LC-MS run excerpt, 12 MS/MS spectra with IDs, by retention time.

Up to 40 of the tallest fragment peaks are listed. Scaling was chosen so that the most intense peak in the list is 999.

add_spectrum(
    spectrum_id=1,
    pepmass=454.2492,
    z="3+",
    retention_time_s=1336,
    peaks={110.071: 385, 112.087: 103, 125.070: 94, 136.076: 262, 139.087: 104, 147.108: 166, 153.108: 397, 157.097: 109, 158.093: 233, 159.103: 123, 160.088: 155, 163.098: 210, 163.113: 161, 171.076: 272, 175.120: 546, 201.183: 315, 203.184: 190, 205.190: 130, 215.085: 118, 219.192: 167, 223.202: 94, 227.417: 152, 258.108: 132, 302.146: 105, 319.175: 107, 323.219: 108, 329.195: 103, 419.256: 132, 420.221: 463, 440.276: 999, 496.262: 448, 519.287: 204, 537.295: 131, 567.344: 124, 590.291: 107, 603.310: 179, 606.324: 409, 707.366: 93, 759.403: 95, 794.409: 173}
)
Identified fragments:
m/z 175.120: y1 +R
m/z 319.175: y3 +GS
m/z 160.088: y3^2
m/z 420.221: y4 +T
m/z 519.287: y5 +V
m/z 606.324: y6 +S
m/z 707.366: y7 +T
m/z 794.409: y8 +S
m/z 567.344: b2 +[iTRAQ8plex]-VY
m/z 158.093: y1-17
m/z 302.146: y3-17
m/z 112.087: R-17 immonium
m/z 136.076: Y immonium
Candidate: [iTRAQ8plex]-VYSTSVTGSR, 99%

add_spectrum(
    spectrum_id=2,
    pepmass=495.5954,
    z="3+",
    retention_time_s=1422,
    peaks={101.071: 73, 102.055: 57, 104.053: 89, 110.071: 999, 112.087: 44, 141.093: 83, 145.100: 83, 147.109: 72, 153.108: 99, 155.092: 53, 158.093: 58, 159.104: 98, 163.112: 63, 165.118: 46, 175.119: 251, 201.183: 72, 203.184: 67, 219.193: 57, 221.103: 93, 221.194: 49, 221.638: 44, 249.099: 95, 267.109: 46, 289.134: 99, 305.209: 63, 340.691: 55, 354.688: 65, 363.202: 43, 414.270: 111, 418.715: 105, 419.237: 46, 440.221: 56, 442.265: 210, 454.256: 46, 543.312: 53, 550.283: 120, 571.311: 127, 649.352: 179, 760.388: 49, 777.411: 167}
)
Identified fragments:
m/z 175.119: y1 +R
m/z 419.237: y3 +LM
m/z 550.283: y4 +M
m/z 649.352: y5 +V
m/z 777.411: y6 +Q
m/z 442.265: b1 +[iTRAQ8plex]-H
m/z 221.638: b1^2
m/z 571.311: b2 +E
m/z 354.688: b3^2 +H
m/z 418.715: b4^2 +Q
m/z 158.093: y1-17
m/z 289.134: y2-17
m/z 760.388: y6-17
m/z 414.270: a1
m/z 543.312: a2
m/z 249.099: int. EH-18
m/z 267.109: int. EH
m/z 101.071: Q immonium
m/z 102.055: E immonium
m/z 104.053: M immonium
m/z 110.071: H immonium
m/z 112.087: R-17 immonium
m/z 305.209: cleaved tag
Candidate: [iTRAQ8plex]-HEHQVMLMR, 99%

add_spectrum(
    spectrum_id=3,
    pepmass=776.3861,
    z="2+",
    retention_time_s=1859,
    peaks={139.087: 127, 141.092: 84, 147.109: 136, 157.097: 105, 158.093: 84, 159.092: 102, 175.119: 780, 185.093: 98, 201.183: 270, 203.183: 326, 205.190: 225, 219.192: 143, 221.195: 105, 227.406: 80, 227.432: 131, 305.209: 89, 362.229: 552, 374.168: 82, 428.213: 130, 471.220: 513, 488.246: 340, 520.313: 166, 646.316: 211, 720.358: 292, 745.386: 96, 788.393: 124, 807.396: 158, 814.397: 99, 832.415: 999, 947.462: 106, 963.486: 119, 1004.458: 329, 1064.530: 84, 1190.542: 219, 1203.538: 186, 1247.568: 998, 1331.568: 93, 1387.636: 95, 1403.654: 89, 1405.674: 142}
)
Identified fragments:
m/z 175.119: y1 +R
m/z 488.246: y4 +PSE
m/z 646.316: y6 +GT
m/z 745.386: y7 +V
m/z 832.415: y8 +S
m/z 1004.458: y10 +GD
m/z 1190.542: y11 +W
m/z 362.229: b1 +[iTRAQ8plex]-G
m/z 720.358: b4 +WGD
m/z 807.396: b5 +S
m/z 963.486: b7 +VG
m/z 1064.530: b8 +T
m/z 158.093: y1-17
m/z 374.168: y3-17
m/z 471.220: y4-17
m/z 814.397: y8-18
m/z 520.313: a2
m/z 157.097: int. VG
m/z 185.093: int. PS
m/z 159.092: W immonium
Candidate: [iTRAQ8plex]-GWGDSVGTPSER, 99%

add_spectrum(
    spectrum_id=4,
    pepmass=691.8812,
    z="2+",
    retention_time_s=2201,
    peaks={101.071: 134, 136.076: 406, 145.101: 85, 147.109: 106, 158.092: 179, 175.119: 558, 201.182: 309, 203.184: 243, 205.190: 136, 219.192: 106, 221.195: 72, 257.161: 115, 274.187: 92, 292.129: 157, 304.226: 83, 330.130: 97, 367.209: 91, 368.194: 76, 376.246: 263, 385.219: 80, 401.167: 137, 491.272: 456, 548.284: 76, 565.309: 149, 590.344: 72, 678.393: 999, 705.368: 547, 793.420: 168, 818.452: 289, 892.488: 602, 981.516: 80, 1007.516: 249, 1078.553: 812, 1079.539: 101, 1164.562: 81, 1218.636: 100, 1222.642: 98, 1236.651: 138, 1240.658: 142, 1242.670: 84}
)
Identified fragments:
m/z 175.119: y1 +R
m/z 274.187: y2 +V
m/z 565.309: y4 +YQ
m/z 678.393: y5 +L
m/z 793.420: y6 +D
m/z 892.488: y7 +V
m/z 1007.516: y8 +D
m/z 376.246: b1 +[iTRAQ8plex]-A
m/z 491.272: b2 +D
m/z 590.344: b3 +V
m/z 705.368: b4 +D
m/z 818.452: b5 +L
m/z 981.516: b6 +Y
m/z 158.092: y1-17
m/z 257.161: y2-17
m/z 385.219: y3-17
m/z 548.284: y4-17
m/z 292.129: int. YQ
m/z 330.130: int. DVD
m/z 101.071: Q immonium
m/z 136.076: Y immonium
Candidate: [iTRAQ8plex]-ADVDLYQVR, 99%

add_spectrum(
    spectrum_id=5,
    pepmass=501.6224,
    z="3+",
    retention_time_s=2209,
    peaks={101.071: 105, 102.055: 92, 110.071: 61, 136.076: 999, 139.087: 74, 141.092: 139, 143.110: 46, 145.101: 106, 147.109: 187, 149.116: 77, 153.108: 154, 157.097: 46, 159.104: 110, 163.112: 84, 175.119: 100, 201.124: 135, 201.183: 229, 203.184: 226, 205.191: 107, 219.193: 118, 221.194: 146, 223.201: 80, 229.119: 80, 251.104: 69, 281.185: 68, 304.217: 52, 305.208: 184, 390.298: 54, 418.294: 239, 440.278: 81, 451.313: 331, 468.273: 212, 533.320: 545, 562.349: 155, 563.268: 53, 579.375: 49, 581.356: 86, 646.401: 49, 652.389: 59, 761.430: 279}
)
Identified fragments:
m/z 451.313: y1 +K[iTRAQ8plex]
m/z 579.375: y2 +Q
m/z 418.294: b1 +[iTRAQ8plex]-I
m/z 533.320: b2 +D
m/z 646.401: b3 +I
m/z 761.430: b4 +D
m/z 562.349: y2-17
m/z 390.298: a1
m/z 201.124: int. DI-28
m/z 229.119: int. DI
m/z 101.071: Q immonium
m/z 136.076: Y immonium
m/z 305.208: cleaved tag
Candidate: [iTRAQ8plex]-IDIDYQK[iTRAQ8plex], 99%

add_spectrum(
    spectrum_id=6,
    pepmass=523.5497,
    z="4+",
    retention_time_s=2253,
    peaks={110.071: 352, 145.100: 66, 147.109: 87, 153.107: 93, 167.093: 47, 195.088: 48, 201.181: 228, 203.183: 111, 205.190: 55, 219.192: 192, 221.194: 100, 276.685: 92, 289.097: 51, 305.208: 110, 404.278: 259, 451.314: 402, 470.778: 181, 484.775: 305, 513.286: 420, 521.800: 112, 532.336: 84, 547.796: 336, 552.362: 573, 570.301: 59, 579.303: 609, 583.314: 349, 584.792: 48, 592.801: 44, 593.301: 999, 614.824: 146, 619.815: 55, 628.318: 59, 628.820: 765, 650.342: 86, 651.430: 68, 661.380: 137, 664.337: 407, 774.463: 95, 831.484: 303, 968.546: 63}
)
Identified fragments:
m/z 451.314: y1 +K[iTRAQ8plex]
m/z 552.362: y2 +T
m/z 276.685: y2^2
m/z 651.430: y3 +V
m/z 404.278: b1 +[iTRAQ8plex]-V
m/z 532.336: b2 +Q
m/z 661.380: b3 +E
m/z 774.463: b4 +L
m/z 831.484: b5 +G
m/z 968.546: b6 +H
m/z 484.775: b6^2
m/z 513.286: b7^2 +G
m/z 593.301: b8^2 +C[Carbamidomethyl]
m/z 628.820: b9^2 +A
m/z 664.337: b10^2 +A
m/z 584.792: b8-17^2
m/z 619.815: b9-18^2
m/z 167.093: int. GH-28
m/z 195.088: int. GH
m/z 289.097: int. GC[Carbamidomethyl]A
m/z 110.071: H immonium
Candidate: [iTRAQ8plex]-VQELGHGC[Carbamidomethyl]AALVTK[iTRAQ8plex], 99%

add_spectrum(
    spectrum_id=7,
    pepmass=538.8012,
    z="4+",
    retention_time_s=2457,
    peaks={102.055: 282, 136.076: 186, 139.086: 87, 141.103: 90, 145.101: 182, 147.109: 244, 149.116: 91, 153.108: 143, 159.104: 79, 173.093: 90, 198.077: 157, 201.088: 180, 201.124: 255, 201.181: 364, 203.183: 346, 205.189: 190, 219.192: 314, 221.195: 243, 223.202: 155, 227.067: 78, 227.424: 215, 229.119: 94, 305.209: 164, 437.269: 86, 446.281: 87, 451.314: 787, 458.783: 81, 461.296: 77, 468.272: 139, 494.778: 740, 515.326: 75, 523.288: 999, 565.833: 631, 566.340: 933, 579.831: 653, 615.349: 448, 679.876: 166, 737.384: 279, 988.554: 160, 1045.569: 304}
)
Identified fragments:
m/z 451.314: y1 +K[iTRAQ8plex]
m/z 566.340: y2 +D
m/z 437.269: b5^2
m/z 988.554: b6 +D
m/z 494.778: b6^2
m/z 1045.569: b7 +G
m/z 523.288: b7^2
m/z 579.831: b8^2 +L
m/z 615.349: b9^2 +A
m/z 679.876: b10^2 +E
m/z 737.384: b11^2 +D
m/z 515.326: b2-17
m/z 173.093: int. AE-28
m/z 201.088: int. AE
m/z 201.124: int. DI-28
m/z 229.119: int. DI
m/z 102.055: E immonium
m/z 305.209: cleaved tag
Candidate: [iTRAQ8plex]-ARPFPDGLAEDIDK[iTRAQ8plex], 99%

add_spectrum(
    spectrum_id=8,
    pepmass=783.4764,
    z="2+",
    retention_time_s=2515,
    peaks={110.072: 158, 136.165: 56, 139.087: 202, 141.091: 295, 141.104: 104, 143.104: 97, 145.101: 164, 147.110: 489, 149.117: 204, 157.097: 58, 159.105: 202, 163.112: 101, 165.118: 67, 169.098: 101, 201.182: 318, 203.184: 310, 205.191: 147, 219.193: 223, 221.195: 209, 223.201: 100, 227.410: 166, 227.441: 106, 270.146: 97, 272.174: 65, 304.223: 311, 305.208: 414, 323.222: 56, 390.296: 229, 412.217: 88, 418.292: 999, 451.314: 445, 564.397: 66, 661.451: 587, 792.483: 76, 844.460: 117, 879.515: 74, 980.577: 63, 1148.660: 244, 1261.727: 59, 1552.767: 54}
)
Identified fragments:
m/z 451.314: y1 +K[iTRAQ8plex]
m/z 564.397: y2 +L
m/z 661.451: y3 +P
m/z 792.483: y4 +M
m/z 879.515: y5 +S
m/z 980.577: y6 +T
m/z 1148.660: y8 +PA
m/z 418.292: b1 +[iTRAQ8plex]-L
m/z 390.296: a1
m/z 305.208: cleaved tag
Candidate: [iTRAQ8plex]-LPATSMPLK[iTRAQ8plex], 99%

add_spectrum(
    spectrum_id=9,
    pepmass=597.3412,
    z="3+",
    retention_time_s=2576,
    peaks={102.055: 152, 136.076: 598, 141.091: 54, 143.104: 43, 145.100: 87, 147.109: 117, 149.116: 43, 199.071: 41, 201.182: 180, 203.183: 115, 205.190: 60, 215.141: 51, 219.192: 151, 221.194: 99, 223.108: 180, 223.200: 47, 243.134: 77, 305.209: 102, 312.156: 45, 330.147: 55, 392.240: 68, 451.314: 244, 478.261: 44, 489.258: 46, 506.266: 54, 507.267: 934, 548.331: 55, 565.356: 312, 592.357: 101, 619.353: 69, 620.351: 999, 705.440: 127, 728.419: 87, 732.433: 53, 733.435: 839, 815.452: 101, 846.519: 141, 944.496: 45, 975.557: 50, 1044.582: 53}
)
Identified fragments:
m/z 451.314: y1 +K[iTRAQ8plex]
m/z 565.356: y2 +N
m/z 728.419: y3 +Y
m/z 815.452: y4 +S
m/z 944.496: y5 +E
m/z 392.240: b1 +[iTRAQ8plex]-S
m/z 507.267: b2 +D
m/z 620.351: b3 +L
m/z 733.435: b4 +L
m/z 846.519: b5 +L
m/z 975.557: b6 +E
m/z 548.331: y2-17
m/z 489.258: b2-18
m/z 1044.582: b7-18
m/z 592.357: a3
m/z 705.440: a4
m/z 243.134: int. LE
m/z 102.055: E immonium
m/z 136.076: Y immonium
m/z 305.209: cleaved tag
Candidate: [iTRAQ8plex]-SDLLLESYNK[iTRAQ8plex], 99%

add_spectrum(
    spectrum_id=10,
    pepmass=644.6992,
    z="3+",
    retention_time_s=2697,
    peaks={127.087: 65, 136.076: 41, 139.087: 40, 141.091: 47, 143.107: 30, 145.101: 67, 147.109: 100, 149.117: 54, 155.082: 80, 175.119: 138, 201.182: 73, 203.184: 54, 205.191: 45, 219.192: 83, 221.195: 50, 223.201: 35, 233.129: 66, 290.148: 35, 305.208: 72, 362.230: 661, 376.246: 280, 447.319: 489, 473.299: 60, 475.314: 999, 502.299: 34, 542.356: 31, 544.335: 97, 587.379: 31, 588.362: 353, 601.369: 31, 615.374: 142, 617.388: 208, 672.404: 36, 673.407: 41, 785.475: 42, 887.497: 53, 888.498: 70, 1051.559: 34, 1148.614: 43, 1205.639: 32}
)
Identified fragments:
m/z 175.119: y1 +R
m/z 290.148: y2 +D
m/z 502.299: y4 +LV
m/z 601.369: y5 +V
m/z 672.404: y6 +A
m/z 887.497: y8 +SQ
m/z 376.246: b1 +[iTRAQ8plex]-A
m/z 473.299: b2 +P
m/z 544.335: b3 +A
m/z 615.374: b4 +A
m/z 785.475: b6 +IG
m/z 587.379: a4
m/z 136.076: Y immonium
Candidate: [iTRAQ8plex]-APAAIGPYSQAVLVDR, 99%

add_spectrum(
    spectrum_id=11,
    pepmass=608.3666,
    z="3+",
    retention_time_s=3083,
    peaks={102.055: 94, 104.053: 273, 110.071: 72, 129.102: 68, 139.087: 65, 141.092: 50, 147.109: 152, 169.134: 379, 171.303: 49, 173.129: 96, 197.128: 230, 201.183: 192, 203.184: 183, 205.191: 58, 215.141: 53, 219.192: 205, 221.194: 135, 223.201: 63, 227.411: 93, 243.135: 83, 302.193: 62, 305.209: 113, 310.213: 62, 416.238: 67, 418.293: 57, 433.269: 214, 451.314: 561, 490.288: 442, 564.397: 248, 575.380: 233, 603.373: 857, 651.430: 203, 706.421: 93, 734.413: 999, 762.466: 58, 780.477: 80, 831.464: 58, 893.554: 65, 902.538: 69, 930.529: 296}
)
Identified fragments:
m/z 451.314: y1 +K[iTRAQ8plex]
m/z 564.397: y2 +L
m/z 651.430: y3 +S
m/z 780.477: y4 +E
m/z 893.554: y5 +L
m/z 433.269: b1 +[iTRAQ8plex]-Q
m/z 490.288: b2 +G
m/z 603.373: b3 +L
m/z 734.413: b4 +M
m/z 831.464: b5 +P
m/z 930.529: b6 +V
m/z 762.466: y4-18
m/z 575.380: a3
m/z 706.421: a4
m/z 902.538: a6
m/z 169.134: int. PV-28
m/z 197.128: int. PV
m/z 310.213: int. PVL
m/z 102.055: E immonium
m/z 104.053: M immonium
m/z 305.209: cleaved tag
Candidate: [iTRAQ8plex]-QGLMPVLESLK[iTRAQ8plex], 99%

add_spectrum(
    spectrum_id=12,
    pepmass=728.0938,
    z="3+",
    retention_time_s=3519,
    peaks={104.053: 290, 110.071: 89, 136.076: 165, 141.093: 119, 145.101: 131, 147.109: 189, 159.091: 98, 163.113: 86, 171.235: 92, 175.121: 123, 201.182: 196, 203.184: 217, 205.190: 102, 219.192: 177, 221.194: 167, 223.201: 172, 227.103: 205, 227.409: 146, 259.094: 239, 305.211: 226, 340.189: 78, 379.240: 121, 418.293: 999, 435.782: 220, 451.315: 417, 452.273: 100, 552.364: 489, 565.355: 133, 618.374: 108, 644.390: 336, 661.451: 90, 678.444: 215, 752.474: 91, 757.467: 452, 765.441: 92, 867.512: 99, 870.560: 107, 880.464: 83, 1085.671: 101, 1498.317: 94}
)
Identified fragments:
m/z 451.315: y1 +K[iTRAQ8plex]
m/z 552.364: y2 +T
m/z 752.474: y4 +SL
m/z 867.512: y5 +D
m/z 418.293: b1 +[iTRAQ8plex]-I
m/z 644.390: b3 +PE
m/z 757.467: b4 +L
m/z 870.560: b5 +L
m/z 1085.671: b8 +ASG
m/z 227.103: int. PE
m/z 104.053: M immonium
m/z 305.211: cleaved tag
Candidate: [iTRAQ8plex]-IPELLASGMVDSLTK[iTRAQ8plex], 99%

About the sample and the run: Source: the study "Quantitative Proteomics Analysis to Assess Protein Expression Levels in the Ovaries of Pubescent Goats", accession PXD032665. This one is from Capra hircus. Experimental condition: strain: Anhui white goat; material: ovary; itraq mix: prepubertal and pubertal ovaries. Peptides were produced with trypsin as the protease. The mass spectrometer was Q Exactive HF.